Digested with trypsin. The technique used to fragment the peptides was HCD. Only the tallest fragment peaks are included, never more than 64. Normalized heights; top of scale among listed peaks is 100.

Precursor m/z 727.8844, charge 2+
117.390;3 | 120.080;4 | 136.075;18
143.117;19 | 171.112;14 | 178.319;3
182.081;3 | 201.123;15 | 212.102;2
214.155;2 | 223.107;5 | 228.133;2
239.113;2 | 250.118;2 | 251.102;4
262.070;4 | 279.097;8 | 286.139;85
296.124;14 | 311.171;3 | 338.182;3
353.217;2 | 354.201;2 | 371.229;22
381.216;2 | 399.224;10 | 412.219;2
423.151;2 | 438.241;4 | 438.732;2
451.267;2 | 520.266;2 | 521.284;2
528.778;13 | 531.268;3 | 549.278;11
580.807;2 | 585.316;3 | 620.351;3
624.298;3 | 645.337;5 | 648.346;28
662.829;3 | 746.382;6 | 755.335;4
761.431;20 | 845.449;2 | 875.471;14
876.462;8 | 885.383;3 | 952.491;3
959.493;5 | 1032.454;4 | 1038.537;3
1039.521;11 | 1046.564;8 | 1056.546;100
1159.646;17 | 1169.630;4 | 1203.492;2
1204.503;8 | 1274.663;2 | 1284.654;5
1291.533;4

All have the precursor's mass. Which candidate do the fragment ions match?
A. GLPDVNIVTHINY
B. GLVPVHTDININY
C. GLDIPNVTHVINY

Answer: C, GLDIPNVTHVINY. Number of matched b and y ions: 7 for A, 6 for B and 16 for C.

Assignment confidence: 0.99
Peak labels:
182.08: y1
296.12: y2
645.34: y5
746.38: y6
845.45: y7
959.49: y8
1056.55: y9
528.78: y9(2+)
1169.63: y10
585.32: y10(2+)
1284.65: y11
171.11: b2
286.14: b3
399.22: b4
1046.56: b10
1159.65: b11
279.10: y2-NH3
1038.54: y9-H2O
1039.52: y9-NH3
520.27: y9-NH3(2+)
381.22: b4-H2O
143.12: a2
371.23: a4
201.12: internal VT
212.10: internal PN
228.13: internal IN
239.11: internal TH
311.17: internal PNV
338.18: internal VTH
412.22: internal PNVT
451.27: internal THVI
549.28: internal PNVTH
648.35: internal PNVTHV
136.08: imm. Y